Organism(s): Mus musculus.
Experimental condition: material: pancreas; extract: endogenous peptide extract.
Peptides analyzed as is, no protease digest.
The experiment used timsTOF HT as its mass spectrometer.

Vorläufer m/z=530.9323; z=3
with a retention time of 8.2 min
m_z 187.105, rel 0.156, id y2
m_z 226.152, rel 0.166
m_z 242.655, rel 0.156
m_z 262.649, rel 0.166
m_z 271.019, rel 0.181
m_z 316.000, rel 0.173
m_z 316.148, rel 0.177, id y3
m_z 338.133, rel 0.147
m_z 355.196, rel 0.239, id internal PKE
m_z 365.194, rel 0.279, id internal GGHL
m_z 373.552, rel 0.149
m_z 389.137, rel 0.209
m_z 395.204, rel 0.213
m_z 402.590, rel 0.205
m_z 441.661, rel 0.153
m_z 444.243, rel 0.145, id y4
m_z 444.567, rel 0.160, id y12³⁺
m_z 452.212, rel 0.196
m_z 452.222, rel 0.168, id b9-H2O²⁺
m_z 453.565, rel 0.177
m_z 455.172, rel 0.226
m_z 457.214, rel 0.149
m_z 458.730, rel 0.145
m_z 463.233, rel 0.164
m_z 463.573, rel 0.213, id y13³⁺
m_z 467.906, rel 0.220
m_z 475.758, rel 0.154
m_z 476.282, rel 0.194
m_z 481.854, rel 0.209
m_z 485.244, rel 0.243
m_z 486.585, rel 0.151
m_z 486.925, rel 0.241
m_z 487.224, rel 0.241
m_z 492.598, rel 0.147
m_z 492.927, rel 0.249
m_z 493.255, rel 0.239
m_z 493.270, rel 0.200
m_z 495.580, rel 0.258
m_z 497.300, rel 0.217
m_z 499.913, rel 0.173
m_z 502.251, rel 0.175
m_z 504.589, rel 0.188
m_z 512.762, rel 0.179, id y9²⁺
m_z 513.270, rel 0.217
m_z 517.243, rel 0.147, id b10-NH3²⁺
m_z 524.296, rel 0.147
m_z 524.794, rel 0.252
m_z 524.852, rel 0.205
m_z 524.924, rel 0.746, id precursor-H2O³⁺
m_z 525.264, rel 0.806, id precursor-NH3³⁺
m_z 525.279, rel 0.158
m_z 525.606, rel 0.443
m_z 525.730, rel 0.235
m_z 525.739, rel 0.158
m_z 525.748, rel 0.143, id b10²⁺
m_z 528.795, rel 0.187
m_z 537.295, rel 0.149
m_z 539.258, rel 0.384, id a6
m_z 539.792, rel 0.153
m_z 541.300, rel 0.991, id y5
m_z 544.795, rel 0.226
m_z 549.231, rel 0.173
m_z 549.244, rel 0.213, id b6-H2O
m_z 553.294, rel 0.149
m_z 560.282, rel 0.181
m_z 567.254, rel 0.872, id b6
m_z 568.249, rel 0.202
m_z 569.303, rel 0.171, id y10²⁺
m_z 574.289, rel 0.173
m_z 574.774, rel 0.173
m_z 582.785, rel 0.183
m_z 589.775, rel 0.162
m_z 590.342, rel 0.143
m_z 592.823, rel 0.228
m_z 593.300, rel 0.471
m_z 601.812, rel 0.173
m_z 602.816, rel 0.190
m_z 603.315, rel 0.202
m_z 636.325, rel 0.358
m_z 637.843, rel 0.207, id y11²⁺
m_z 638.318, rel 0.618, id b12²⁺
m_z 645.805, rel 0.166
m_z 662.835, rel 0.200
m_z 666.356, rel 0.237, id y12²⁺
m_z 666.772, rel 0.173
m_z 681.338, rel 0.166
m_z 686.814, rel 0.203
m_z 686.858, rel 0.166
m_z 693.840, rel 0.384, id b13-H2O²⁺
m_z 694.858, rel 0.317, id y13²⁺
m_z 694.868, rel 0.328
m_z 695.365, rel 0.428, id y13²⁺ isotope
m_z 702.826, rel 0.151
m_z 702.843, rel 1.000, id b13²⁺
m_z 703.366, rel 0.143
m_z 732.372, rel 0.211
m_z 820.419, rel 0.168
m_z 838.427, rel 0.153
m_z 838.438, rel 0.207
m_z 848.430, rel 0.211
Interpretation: DSGGHLPKEEPKEPA
Assignment confidence: 99%
Other candidates: none close
Share of listed intensity explained: 39%; Backbone bonds with an ion: 9 of 14; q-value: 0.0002; Taxon: Mus musculus; Precursor neutral mass: 1589.775 Da